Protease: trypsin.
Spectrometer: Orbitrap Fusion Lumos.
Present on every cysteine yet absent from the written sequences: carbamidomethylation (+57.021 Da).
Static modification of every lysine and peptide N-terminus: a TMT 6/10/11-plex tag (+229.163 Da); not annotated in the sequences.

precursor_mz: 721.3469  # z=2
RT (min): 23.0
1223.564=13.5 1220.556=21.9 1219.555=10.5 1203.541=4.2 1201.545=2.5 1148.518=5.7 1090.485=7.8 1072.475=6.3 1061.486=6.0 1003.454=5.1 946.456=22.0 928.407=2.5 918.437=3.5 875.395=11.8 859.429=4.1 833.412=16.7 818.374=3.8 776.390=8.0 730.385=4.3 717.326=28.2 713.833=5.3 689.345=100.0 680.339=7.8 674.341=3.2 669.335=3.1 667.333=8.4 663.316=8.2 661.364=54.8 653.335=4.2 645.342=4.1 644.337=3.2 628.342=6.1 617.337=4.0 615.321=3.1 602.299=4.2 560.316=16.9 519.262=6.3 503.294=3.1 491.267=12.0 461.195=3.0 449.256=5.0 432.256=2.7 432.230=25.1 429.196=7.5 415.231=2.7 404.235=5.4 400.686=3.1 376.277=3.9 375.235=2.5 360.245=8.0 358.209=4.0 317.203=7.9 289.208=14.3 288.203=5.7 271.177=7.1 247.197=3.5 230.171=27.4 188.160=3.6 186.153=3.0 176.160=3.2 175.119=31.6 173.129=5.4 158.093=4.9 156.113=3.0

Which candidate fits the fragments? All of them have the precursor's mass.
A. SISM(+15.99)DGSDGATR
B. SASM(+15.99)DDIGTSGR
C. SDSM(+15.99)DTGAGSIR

Answer: C

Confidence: 99%
Marked peaks: 158.093 (y1-NH3), 175.119 (y1), 230.171 (intact tag), 271.177 (y2-NH3), 288.203 (y2), 289.208 (a1), 317.203 (b1), 358.209 (y3-NH3), 375.235 (y3), 404.235 (a2), 415.231 (y4-NH3), 432.230 (b2), 432.256 (y4), 491.267 (a3), 503.294 (y5), 519.262 (b3), 560.316 (y6), 602.299 (b4-CH4SO), 644.337 (y7-NH3), 661.364 (y7), 689.345 (precursor-CH4SO(2+)), 717.326 (b5-CH4SO), 776.390 (y8), 818.374 (b6-CH4SO), 859.429 (y9-CH4SO), 875.395 (b7-CH4SO), 946.456 (y10-CH4SO), 1003.454 (b9-CH4SO), 1061.486 (y11-CH4SO), 1090.485 (b10-CH4SO)